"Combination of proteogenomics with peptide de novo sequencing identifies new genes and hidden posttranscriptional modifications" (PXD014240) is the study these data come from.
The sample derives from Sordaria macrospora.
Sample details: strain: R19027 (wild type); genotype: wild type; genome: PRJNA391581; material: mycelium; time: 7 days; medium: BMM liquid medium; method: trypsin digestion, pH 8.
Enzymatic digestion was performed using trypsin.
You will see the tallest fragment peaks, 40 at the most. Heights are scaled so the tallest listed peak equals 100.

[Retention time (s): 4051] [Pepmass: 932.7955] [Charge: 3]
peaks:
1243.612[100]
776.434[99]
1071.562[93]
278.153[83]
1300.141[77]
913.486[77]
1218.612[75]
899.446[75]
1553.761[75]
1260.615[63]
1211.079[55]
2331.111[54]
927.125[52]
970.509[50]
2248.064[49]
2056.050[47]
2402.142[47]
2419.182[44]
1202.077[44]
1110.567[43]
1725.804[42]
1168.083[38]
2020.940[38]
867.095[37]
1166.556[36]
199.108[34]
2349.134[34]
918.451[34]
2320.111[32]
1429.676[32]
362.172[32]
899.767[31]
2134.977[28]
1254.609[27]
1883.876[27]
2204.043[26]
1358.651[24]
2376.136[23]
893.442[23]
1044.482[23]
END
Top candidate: TPYTDYFRPIIADGDTGHGGLTAVMK
Confidence in the match: 0.99
Modifications: none
Theoretical neutral mass: 2795.3589 Da
Precursor mass error: +2.1 ppm
Bond coverage: 16 of 25
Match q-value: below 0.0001
Taxon: Sordaria macrospora
Residues whose order the peaks leave open: T1-P2, T4-Y6, F7-R8, P9-I10, G14-D15, A23-V24, M25-K26
Ion assignments: b2 = 199.108; y2 = 278.153; b3 = 362.172; y8 = 776.434; y9 = 913.486; prec-NH3+++ = 927.125; y10 = 970.509; b8 = 1044.482; y11 = 1071.562; b22-NH3++ = 1166.556; b23-NH3++ = 1202.077; y13 = 1243.612; b10 = 1254.609; y14 = 1358.651; y15 = 1429.676; b13 = 1553.761; b15 = 1725.804; b17 = 1883.876; b18 = 2020.940; y20 = 2056.050; b20 = 2134.977; b21 = 2248.064; b22-H2O = 2331.111; b22 = 2349.134; b23-H2O = 2402.142